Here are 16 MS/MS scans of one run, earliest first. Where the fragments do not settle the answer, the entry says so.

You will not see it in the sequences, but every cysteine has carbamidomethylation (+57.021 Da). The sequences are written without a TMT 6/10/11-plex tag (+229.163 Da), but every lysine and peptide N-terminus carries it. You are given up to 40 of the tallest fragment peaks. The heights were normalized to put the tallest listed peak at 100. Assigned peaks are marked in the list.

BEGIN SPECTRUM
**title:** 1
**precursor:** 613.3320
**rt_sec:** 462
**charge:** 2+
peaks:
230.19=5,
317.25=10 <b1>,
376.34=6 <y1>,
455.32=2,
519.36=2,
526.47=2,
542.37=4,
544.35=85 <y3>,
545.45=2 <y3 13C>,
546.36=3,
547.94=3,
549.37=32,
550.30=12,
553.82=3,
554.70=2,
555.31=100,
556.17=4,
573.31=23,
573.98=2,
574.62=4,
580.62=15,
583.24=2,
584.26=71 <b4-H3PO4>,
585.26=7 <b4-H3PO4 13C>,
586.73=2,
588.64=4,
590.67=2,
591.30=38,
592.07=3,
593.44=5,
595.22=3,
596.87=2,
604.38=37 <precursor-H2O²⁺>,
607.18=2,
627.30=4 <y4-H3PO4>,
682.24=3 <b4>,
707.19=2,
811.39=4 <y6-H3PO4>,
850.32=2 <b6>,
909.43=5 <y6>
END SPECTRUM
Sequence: SPST(+79.97)PAK
ID confidence: 75%
Also possible: SPS(+79.97)TPAK [10%]; anything else [15%]
Measured neutral mass: 1224.649 Da

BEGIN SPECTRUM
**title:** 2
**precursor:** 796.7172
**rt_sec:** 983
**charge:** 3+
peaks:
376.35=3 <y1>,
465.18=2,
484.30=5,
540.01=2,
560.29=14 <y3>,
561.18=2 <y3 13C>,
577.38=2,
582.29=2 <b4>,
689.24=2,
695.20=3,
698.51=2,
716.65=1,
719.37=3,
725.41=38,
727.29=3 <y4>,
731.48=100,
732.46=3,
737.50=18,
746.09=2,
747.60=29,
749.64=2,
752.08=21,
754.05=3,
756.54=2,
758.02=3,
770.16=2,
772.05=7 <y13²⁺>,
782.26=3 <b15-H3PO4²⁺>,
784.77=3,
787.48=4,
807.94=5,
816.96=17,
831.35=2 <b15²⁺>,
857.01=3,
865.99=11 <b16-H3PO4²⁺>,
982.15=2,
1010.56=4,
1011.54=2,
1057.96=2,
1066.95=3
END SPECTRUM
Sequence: PGPTPS(+79.97)GTNVGSSGRS(+79.97)PSK
ID confidence: 40%
Also possible: PGPTPSGTNVGS(+79.97)SGRS(+79.97)PSK [25%]; PGPT(+79.97)PSGTNVGSSGRS(+79.97)PSK [10%]; PGPTPSGTNVGSS(+79.97)GRS(+79.97)PSK [5%]; anything else [20%]
Measured neutral mass: 2387.130 Da

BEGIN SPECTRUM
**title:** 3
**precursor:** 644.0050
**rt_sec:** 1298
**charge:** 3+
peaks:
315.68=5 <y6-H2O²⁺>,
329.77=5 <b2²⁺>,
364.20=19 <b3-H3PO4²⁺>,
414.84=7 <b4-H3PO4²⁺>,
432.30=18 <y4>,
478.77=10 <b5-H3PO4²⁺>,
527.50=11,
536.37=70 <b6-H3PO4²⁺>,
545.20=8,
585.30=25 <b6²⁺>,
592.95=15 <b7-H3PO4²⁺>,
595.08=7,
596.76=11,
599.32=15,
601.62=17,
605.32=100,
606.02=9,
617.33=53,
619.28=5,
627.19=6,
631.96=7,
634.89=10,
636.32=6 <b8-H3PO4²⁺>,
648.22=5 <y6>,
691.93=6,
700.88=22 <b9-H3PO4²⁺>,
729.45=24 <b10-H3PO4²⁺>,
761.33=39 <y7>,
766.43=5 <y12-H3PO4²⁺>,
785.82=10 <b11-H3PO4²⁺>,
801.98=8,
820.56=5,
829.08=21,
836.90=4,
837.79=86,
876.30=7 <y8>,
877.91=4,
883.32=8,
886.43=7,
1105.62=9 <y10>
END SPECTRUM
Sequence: AKS(+79.97)TQDLSEGISR
ID confidence: 98%
Also possible: none
Calculated monoisotopic mass: 1928.9974 Da
Measured neutral mass: 1928.993 Da

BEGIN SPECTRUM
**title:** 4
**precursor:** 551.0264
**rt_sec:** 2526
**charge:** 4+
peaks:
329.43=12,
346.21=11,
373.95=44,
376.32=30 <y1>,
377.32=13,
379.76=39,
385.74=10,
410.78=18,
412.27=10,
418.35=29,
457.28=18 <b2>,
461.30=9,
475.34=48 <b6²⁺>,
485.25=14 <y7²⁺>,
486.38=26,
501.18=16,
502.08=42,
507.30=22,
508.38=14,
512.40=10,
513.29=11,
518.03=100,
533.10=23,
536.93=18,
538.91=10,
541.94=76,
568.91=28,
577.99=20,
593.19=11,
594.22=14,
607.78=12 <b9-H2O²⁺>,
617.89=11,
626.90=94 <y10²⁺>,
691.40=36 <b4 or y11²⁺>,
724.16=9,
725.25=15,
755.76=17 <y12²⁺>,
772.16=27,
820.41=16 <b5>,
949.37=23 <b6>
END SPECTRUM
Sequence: VQAYEEPSVASS(+79.97)PNGK
ID confidence: 70%
Also possible: VQAYEEPSVAS(+79.97)SPNGK [15%]; VQAYEEPS(+79.97)VASSPNGK [10%]
Measured neutral mass: 2200.076 Da

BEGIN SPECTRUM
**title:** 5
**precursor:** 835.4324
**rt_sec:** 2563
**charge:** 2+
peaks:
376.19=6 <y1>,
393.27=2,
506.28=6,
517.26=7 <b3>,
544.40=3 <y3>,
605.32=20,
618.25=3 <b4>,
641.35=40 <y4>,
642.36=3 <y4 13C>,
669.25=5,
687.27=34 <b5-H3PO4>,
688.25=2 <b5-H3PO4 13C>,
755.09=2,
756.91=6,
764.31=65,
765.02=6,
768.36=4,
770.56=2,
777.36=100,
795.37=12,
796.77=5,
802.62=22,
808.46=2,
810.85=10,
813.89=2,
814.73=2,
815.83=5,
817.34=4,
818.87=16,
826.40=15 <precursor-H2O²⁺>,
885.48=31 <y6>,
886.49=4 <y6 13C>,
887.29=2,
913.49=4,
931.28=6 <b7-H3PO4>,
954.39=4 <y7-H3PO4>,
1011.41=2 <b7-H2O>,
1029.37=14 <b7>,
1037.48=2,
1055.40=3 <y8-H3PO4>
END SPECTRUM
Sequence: ASETS(+79.97)PFPPAK
ID confidence: 98%
Also possible: none
Calculated monoisotopic mass: 1668.8530 Da
Measured neutral mass: 1668.850 Da

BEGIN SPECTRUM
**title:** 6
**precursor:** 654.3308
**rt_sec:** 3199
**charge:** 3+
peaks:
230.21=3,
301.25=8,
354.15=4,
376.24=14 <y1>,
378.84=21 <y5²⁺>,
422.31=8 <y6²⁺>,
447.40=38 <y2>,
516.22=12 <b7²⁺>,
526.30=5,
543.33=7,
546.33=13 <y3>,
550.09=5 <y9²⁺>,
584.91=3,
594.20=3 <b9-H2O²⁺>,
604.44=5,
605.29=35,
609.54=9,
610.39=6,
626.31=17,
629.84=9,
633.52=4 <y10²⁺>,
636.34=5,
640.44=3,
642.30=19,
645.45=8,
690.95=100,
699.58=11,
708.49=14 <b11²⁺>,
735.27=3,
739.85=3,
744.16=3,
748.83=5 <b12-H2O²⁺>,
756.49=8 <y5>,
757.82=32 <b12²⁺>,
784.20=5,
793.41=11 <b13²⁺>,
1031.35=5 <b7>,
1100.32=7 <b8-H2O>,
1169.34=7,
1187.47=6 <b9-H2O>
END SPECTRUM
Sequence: T(+79.97)PTSS(+79.97)PASSPLVAK
ID confidence: 60%
Also possible: TPTS(+79.97)S(+79.97)PASSPLVAK [20%]; TPT(+79.97)SS(+79.97)PASSPLVAK [10%]; T(+79.97)PTS(+79.97)SPASSPLVAK [5%]
Measured neutral mass: 1959.971 Da

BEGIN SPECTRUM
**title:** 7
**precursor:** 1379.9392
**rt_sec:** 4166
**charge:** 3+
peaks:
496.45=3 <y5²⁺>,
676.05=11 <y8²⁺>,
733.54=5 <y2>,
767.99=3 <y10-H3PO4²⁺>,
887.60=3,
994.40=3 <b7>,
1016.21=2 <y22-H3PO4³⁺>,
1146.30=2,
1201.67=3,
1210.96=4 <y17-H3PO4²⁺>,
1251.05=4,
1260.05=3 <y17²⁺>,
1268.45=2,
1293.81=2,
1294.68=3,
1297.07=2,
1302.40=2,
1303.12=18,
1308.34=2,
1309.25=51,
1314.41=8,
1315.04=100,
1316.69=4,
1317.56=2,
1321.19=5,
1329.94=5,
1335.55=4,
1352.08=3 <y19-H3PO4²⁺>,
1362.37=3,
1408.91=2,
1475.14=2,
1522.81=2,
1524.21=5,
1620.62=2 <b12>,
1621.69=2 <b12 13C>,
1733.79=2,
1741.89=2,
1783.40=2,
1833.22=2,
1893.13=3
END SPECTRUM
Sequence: STGVSFWTQDS(+79.97)DENEQEQQS(+79.97)DTEEGSNKK
ID confidence: 40%
Also possible: STGVSFWTQDS(+79.97)DENEQEQQSDTEEGS(+79.97)NKK [15%]; STGVSFWTQDS(+79.97)DENEQEQQSDT(+79.97)EEGSNKK [10%]; STGVSFWT(+79.97)QDSDENEQEQQS(+79.97)DTEEGSNKK [10%]; anything else [25%]
Measured neutral mass: 4136.796 Da

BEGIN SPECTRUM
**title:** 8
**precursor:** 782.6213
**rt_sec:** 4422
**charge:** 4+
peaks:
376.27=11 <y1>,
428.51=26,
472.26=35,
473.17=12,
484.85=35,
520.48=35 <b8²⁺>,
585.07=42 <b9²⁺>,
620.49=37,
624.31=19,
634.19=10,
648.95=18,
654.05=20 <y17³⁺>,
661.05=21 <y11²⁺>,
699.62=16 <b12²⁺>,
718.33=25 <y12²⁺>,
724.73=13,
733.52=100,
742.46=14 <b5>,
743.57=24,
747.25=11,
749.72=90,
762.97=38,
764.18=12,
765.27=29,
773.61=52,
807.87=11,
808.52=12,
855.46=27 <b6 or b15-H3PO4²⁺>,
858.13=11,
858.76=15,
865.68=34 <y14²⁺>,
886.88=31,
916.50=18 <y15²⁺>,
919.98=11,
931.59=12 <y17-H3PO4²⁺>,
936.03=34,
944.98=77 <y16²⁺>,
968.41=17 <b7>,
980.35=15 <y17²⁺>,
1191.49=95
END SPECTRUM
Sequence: NVNANLLAEAGTS(+79.97)QDGGDAGTSHDFK
ID confidence: 60%
Also possible: NVNANLLAEAGT(+79.97)SQDGGDAGTSHDFK [10%]; NVNANLLAEAGTSQDGGDAGTS(+79.97)HDFK [10%]; anything else [20%]
Measured neutral mass: 3126.456 Da

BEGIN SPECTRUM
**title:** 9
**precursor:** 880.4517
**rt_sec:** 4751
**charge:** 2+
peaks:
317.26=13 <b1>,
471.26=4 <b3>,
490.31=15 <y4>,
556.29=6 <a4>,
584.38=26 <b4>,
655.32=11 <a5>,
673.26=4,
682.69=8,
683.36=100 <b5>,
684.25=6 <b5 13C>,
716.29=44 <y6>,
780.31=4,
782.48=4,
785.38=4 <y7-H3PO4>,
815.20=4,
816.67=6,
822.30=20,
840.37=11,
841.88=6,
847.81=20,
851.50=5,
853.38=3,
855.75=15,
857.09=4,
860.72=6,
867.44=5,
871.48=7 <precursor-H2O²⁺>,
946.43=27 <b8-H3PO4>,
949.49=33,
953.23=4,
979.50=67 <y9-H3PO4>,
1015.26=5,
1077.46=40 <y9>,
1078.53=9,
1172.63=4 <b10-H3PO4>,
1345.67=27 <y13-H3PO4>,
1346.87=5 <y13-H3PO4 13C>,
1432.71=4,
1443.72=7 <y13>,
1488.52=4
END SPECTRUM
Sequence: SPGLVPPS(+79.97)PEFAPR
ID confidence: 99%
Also possible: none
Calculated monoisotopic mass: 1758.8909 Da
Measured neutral mass: 1758.889 Da

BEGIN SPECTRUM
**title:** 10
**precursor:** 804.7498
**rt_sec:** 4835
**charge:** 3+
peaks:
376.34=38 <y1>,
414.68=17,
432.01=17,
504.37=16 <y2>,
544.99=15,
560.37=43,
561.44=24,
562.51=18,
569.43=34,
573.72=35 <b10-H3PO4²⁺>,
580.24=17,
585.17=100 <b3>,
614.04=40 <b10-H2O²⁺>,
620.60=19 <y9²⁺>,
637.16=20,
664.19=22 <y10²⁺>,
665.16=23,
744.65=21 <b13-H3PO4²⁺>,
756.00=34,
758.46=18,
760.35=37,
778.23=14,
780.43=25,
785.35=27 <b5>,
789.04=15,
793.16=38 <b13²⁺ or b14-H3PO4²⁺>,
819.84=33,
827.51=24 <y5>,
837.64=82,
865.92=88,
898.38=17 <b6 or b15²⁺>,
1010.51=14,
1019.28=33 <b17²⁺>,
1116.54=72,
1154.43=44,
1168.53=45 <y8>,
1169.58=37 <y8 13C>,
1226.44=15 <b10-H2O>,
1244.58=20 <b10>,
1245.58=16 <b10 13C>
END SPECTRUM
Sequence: TSS(+79.97)AELSTSAPDEPLLQK
ID confidence: 30%
Also possible: TS(+79.97)SAELSTSAPDEPLLQK [30%]; TSSAELS(+79.97)TSAPDEPLLQK [20%]; TSSAELST(+79.97)SAPDEPLLQK [5%]
Measured neutral mass: 2411.228 Da

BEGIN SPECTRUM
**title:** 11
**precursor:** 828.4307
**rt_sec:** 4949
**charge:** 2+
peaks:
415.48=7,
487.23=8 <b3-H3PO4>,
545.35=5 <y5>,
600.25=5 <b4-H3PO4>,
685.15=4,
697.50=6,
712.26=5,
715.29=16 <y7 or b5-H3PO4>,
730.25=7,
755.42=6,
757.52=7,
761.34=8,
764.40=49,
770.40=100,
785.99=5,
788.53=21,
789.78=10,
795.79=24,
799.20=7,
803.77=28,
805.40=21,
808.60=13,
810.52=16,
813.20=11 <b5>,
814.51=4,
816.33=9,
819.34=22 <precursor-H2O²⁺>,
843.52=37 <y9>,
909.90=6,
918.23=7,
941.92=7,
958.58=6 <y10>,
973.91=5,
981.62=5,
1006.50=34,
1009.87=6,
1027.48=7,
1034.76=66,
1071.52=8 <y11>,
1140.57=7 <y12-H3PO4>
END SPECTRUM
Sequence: TSS(+79.97)LDGAAVAVLSR
ID confidence: 60%
Also possible: TS(+79.97)SLDGAAVAVLSR [30%]; T(+79.97)SSLDGAAVAVLSR [10%]
Measured neutral mass: 1654.847 Da

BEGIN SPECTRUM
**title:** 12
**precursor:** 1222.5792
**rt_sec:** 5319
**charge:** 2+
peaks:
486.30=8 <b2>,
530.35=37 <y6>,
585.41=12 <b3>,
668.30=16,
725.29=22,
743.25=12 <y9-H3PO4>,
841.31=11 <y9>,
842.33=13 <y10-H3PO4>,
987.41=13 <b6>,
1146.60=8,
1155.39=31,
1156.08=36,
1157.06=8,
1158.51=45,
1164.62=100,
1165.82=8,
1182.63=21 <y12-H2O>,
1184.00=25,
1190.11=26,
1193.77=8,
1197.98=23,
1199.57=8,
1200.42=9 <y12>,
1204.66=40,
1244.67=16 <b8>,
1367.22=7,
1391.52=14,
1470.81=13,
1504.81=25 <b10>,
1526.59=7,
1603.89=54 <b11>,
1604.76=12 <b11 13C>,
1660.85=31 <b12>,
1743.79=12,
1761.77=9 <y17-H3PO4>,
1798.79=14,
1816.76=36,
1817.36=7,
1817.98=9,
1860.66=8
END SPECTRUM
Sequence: QQVSWEQEFLVGSS(+79.97)PGGSGR
ID confidence: 80%
Also possible: QQVSWEQEFLVGS(+79.97)SPGGSGR [5%]
Measured neutral mass: 2443.144 Da

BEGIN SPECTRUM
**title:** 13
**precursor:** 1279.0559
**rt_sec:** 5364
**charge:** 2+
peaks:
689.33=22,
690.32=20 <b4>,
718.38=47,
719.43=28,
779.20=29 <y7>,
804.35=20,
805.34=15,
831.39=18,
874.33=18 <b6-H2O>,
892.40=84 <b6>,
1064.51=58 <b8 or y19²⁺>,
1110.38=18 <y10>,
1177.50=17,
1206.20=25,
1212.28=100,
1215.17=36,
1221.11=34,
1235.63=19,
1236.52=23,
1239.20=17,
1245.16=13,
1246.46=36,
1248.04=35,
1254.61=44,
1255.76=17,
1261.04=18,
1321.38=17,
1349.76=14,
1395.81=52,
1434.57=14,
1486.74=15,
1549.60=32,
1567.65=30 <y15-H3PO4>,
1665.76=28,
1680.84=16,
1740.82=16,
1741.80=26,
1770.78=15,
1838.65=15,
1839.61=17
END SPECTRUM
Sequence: LSLFSDGDSS(+79.97)ESEDTLSSSER
ID confidence: 55%
Also possible: LSLFSDGDS(+79.97)SESEDTLSSSER [25%]; LSLFSDGDSSES(+79.97)EDTLSSSER [5%]
Measured neutral mass: 2556.097 Da

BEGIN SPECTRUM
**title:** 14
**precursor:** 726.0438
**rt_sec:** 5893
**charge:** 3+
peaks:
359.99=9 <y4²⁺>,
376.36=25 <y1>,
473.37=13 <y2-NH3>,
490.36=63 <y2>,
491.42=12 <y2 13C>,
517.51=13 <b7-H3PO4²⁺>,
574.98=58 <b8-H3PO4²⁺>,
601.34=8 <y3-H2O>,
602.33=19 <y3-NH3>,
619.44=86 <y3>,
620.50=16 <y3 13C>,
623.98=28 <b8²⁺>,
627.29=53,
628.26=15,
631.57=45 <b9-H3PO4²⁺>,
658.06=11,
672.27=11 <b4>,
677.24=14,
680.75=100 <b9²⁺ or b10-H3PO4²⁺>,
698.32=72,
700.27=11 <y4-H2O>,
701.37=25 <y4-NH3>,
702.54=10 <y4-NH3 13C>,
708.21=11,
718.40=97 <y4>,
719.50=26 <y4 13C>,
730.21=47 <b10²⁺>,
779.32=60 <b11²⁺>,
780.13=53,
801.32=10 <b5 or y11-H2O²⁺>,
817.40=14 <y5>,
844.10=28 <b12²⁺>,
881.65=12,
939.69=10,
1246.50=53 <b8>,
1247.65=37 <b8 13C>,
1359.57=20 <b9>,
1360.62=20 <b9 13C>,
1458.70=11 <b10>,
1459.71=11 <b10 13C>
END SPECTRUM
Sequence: LTLDES(+79.97)YDLVVENK
ID confidence: 90%
Also possible: LT(+79.97)LDESYDLVVENK [5%]
Calculated monoisotopic mass: 2175.1118 Da
Measured neutral mass: 2175.110 Da

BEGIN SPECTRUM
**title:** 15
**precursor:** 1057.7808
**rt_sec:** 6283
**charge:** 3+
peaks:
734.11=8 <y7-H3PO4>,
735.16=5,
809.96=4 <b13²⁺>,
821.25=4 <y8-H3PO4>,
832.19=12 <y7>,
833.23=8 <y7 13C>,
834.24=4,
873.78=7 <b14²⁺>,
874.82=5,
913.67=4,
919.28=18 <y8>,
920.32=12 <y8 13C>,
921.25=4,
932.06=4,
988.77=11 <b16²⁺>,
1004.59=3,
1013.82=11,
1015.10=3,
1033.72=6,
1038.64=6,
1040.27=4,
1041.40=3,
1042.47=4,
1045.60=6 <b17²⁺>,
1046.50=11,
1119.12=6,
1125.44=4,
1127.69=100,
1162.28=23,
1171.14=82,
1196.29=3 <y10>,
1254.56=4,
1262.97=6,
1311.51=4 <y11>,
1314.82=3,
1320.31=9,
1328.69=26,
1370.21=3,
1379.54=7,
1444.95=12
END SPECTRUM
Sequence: DDGELGGNFLHSFQNDNYSPSMTMS(+79.97)V
ID confidence: 40%
Also possible: DDGELGGNFLHSFQNDNYSPSMT(+79.97)MSV [20%]; DDGELGGNFLHSFQNDNYSPS(+79.97)MTMSV [20%]; DDGELGGNFLHSFQNDNYS(+79.97)PSMTMSV [5%]
Measured neutral mass: 3170.321 Da

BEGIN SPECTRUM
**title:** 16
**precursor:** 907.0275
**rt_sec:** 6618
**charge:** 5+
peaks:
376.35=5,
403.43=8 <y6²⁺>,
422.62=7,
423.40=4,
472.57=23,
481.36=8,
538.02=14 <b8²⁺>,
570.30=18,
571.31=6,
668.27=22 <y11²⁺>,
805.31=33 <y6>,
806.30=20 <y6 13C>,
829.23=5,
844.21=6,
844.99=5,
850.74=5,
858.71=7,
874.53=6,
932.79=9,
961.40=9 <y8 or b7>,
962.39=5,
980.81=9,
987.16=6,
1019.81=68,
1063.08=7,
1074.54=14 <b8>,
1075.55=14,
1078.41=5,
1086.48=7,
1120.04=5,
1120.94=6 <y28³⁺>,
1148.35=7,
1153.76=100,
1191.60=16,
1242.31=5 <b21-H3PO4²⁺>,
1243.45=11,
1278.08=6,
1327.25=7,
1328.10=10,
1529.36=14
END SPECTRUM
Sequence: SVPTFTVIPEGPRS(+79.97)PS(+79.97)PLMVVDNEEEPM(+15.99)EGVPLEQYR
ID confidence: 65%
Also possible: SVPTFTVIPEGPRS(+79.97)PS(+79.97)PLM(+15.99)VVDNEEEPMEGVPLEQYR [15%]; anything else [20%]
Measured neutral mass: 4530.101 Da

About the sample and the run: Source species: Homo sapiens. Sample details: strain: HEK293T; material: cells; extract: phosphopeptide enrichment (Fe-NTA); fraction: 5. Proteolysis was carried out with trypsin. Fragmentation by CID; spectra measured on Orbitrap Fusion Lumos. Low-resolution MS/MS; allow 0.5 m/z on fragment masses.